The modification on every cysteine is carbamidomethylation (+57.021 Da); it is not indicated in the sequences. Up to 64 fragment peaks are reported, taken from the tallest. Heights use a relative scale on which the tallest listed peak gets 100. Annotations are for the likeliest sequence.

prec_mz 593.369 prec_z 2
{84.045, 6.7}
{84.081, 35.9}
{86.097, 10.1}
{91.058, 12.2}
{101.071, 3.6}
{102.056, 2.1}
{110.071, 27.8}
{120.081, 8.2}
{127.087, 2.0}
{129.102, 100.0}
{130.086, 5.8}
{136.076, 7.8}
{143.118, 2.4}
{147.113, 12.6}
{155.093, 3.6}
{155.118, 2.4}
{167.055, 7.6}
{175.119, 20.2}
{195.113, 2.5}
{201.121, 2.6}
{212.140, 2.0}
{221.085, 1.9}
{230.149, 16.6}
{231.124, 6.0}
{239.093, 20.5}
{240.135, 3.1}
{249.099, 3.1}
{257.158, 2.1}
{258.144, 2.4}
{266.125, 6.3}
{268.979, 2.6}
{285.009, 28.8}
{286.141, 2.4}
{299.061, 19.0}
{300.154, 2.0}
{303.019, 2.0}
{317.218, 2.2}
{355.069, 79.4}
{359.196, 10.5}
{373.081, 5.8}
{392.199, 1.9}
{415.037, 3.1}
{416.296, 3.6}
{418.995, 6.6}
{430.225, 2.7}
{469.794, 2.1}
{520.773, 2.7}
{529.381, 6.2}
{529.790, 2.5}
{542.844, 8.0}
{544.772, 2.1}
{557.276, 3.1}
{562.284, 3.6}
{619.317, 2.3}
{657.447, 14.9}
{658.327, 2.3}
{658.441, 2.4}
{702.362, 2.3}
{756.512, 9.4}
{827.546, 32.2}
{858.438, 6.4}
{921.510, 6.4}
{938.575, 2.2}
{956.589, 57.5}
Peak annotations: {"175.12": "y1 +R", "416.30": "y3 +LK", "529.38": "y4 +L", "657.45": "y5 +Q", "756.51": "y6 +V", "827.55": "y7 +A", "956.59": "y8 +E", "542.84": "y9++ +K", "230.15": "b2 +TK", "359.20": "b3 +E", "430.23": "b4 +A", "938.58": "y8-H2O", "469.79": "y8-H2O++", "212.14": "b2-H2O", "300.15": "internal EAV", "84.05": "immonium E-H2O", "84.08": "immonium K-NH3", "86.10": "immonium L/I", "101.07": "immonium Q", "102.06": "immonium E"}
Assignment: TKEAVQLLKR, 0.99
PTMs: none | Chemical formula: C52H96N16O15 | Calculated monoisotopic mass: 1184.7241 Da | Matched intensity: 36% | Bonds covered: 8 of 9 | Source protein: Large ribosomal subunit protein uL4 C-terminal domain-containing protein (DPMN_106586, A0A9D4QJX5) | Order not shown by the fragments: L8-K9

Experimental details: In terms of species, the sample is from Dreissena polymorpha. Proteolytic enzyme: trypsin. Instrument: Q Exactive.